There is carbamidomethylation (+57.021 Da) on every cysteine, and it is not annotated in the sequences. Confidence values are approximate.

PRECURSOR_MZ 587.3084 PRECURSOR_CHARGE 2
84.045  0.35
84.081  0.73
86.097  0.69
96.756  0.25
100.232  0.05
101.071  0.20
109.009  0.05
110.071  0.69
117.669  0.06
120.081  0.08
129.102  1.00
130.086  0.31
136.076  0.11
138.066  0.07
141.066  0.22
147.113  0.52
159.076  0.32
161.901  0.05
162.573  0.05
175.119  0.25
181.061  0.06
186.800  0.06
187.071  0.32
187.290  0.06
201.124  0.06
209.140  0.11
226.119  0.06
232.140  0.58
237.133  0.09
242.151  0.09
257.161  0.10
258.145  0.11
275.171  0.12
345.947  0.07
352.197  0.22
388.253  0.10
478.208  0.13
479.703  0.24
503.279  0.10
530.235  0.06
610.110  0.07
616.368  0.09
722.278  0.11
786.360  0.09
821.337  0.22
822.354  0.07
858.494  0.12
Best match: GEENKLDIQK - secure, 99%
PTMs: none
Elemental formula: C49H84N14O19
Calculated mass: 1172.6037 Da
Mass error: -1.3 ppm
Explained intensity: 55%
Bond coverage: 7 of 9
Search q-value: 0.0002
Marked peaks: 147.113 (y1), 275.171 (y2), 388.253 (y3), 503.279 (y4), 616.368 (y5), 858.494 (y7), 187.071 (b2), 786.360 (b7), 129.102 (y1-H2O), 130.086 (y1-NH3), 257.161 (y2-H2O), 258.145 (y2-NH3), 159.076 (a2), 84.045 (imm(E-H2O)), 84.081 (imm(K-NH3)), 86.097 (imm(L/I)), 101.071 (imm(Q))

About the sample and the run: The origin of the sample is Trichoplax sp. H2. Sample conditions: material: whole animals. Digestion: trypsin. Which instrument and fragmentation? Q Exactive and HCD.